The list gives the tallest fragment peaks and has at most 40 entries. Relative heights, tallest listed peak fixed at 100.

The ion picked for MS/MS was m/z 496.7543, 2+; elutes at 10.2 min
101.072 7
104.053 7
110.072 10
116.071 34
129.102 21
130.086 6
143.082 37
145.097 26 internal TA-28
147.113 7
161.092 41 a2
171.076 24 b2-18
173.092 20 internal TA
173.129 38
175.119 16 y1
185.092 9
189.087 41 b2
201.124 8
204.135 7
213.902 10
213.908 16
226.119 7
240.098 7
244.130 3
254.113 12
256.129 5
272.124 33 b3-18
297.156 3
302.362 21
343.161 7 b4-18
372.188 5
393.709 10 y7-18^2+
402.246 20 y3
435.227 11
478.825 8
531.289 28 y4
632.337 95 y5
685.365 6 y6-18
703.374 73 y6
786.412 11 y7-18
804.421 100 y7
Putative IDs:
1. STTATENLR [0.99]
Modifications: none | Molecular formula: C39H69N13O17 | Theoretical neutral mass: 991.4934 Da | Intensity explained: 65% | Cleavages seen: 6 of 8 | Measured neutral mass: 991.494 Da | Peptide ends: one end was not made by the enzyme | Order not fixed by the main ion series: S1-T2, N7-L8

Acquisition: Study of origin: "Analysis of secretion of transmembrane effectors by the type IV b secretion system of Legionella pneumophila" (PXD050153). Organism: Legionella pneumophila. The sample was digested using trypsin. Note that the data were acquired on Q Exactive with HCD fragmentation.